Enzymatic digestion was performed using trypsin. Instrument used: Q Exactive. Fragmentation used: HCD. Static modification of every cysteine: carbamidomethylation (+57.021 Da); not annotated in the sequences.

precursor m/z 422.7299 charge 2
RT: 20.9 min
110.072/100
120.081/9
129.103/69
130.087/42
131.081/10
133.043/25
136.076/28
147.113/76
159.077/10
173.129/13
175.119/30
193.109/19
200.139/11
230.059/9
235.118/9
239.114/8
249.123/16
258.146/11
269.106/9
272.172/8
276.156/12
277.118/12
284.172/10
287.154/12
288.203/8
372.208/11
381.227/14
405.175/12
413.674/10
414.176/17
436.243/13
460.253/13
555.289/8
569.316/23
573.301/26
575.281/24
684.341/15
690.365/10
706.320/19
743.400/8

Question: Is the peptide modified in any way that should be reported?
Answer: The answer is no.

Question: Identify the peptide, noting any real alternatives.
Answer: TGIHTSTK (0.99)

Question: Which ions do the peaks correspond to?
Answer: 110.072: imm(H), 129.103: y_1-18, 130.087: y_1-17, 131.081: a_2, 147.113: y_1, 159.077: b_2, 287.154: y_5^2, 372.208: y_7^2, 436.243: y_4, 555.289: y_5-18, 573.301: y_5, 743.400: y_7

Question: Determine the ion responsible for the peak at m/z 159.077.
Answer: At m/z 159.077: b_2, corresponding to the first 2 residues (TG), charge 1+.

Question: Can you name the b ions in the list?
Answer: b2.

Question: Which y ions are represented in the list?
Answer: y1, y4, y5 and y7.

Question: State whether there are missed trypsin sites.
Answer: There are none.